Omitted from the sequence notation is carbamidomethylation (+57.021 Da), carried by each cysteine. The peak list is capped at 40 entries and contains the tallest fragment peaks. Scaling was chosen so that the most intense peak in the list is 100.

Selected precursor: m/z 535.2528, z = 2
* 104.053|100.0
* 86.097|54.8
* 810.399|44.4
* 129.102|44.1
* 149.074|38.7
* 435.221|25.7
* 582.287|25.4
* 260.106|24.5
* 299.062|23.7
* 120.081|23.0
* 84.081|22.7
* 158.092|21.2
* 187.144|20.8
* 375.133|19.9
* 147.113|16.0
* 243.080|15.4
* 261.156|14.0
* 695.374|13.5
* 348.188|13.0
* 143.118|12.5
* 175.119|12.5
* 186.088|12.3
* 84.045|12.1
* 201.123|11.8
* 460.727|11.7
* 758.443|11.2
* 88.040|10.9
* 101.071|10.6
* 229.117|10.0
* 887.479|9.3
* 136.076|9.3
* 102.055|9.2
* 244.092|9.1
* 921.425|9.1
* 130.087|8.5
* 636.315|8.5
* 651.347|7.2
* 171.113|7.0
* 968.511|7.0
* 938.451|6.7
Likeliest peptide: MQDLFSSNK (confidence 0.99)
PTMs: none | Calculated mass: 1068.4910 Da | Precursor mass error: +0.0 ppm | Backbone bonds with an ion: 8 of 8 | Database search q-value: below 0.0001 | Neutral mass: 1068.491 Da | Order taken from the database: none
Marked peaks:
* 104.053|100.0 (immonium M)
* 86.097|54.8 (immonium L/I)
* 810.399|44.4 (y_7)
* 129.102|44.1 (y_1-H2O)
* 149.074|38.7 (?)
* 435.221|25.7 (y_4)
* 582.287|25.4 (y_5)
* 260.106|24.5 (b_2)
* 299.062|23.7 (?)
* 120.081|23.0 (immonium F)
* 84.081|22.7 (immonium K-NH3)
* 158.092|21.2 (?)
* 187.144|20.8 (?)
* 375.133|19.9 (b_3)
* 147.113|16.0 (y_1)
* 243.080|15.4 (b_2-NH3)
* 261.156|14.0 (y_2)
* 695.374|13.5 (y_6)
* 348.188|13.0 (y_3)
* 143.118|12.5 (?)
* 175.119|12.5 (?)
* 186.088|12.3 (?)
* 84.045|12.1 (immonium Q-NH3)
* 201.123|11.8 (int DL-CO)
* 460.727|11.7 (y_8-H2O++)
* 758.443|11.2 (?)
* 88.040|10.9 (immonium D)
* 101.071|10.6 (immonium Q)
* 229.117|10.0 (int DL)
* 887.479|9.3 (?)
* 136.076|9.3 (?)
* 102.055|9.2 (?)
* 244.092|9.1 (int QD)
* 921.425|9.1 (y_8-NH3)
* 130.087|8.5 (y_1-NH3)
* 636.315|8.5 (?)
* 651.347|7.2 (?)
* 171.113|7.0 (?)
* 968.511|7.0 (?)
* 938.451|6.7 (y_8)

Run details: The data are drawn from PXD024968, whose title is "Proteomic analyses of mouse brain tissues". Organism of origin: Mus musculus. Digestion enzyme: trypsin. The instrument in this experiment was Q Exactive HF; ions were fragmented by HCD.